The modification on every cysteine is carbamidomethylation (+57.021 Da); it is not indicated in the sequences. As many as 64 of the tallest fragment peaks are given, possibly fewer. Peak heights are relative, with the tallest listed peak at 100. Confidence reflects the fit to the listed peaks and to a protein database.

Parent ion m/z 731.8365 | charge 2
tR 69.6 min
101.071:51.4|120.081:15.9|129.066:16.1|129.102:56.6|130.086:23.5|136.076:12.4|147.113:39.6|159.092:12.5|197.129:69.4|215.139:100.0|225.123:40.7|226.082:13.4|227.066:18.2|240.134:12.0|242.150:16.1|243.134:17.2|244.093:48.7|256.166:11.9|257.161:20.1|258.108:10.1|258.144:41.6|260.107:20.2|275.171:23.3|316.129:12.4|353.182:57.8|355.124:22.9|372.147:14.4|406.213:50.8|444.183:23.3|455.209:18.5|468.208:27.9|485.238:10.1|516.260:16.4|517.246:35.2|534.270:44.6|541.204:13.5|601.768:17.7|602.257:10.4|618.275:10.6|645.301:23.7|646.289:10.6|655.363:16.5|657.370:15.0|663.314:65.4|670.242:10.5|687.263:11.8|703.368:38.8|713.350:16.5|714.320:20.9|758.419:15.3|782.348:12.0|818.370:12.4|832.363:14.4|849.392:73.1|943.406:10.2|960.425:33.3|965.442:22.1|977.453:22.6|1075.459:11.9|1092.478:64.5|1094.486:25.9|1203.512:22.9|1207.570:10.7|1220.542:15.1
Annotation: 215.139 [a2+], 849.392 [y6+], 663.314 [y5+], 1092.478 [y8+], 353.182 [b3-H2O+], 129.102 [y1-H2O+], 101.071 [Imm-Q], 406.213 [y3+], 244.093 [int(QD)], 534.270 [y4+], 258.144 [y2-NH3+], 225.123 [b2-H2O+], 147.113 [y1+], 517.246 [y4-NH3+], 960.425 [y7-NH3+], 468.208 [b4-H2O+], 645.301 [y5-H2O+], 130.086 [y1-NH3+], 275.171 [y2+], 1203.512 [y9-NH3+], 977.453 [y7+], 260.107 [int(QM)], 257.161 [y2-H2O+], 601.768 [y9-H2O++], 243.134 [b2+], 516.260 [y4-H2O+], 242.150 [int(LQ)], 1220.542 [y9+], 832.363 [y6-NH3+], 159.092 [Imm-W], 316.129 [int(WE)], 782.348 [b6-H2O+], 1075.459 [y8-NH3+], 646.289 [y5-NH3+], 602.257 [y9-NH3++], 485.238 [int(LQDQ)], 258.108 [int(EQ)]
Peptide: ELQDQWEQMQK
Est. probability: 0.99
PTMs: none; Elemental formula: C62H95N17O22S; Theoretical neutral mass: 1461.6558 Da; Mass error: +1.8 ppm; Intensity explained: 70%; Bonds covered: 9 of 10; Measured neutral mass: 1461.658 Da; Order not fixed by the main ion series: E1-L2

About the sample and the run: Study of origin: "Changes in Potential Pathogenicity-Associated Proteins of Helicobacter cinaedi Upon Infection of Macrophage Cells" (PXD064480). This one is from Helicobacter cinaedi CCUG 18818 = ATCC BAA-847. Proteome of Helicobacter cinaedi strain BAA-847 was profiled under standard culture conditions and after 24 h infection of M1-type macrophages derived from donor blood, to find proteins linked to pathogenicity and foam cell formation. Experimental condition: strain: ATCC BAA-847. Proteins were cut into peptides with trypsin. Instrument: Q Exactive HF.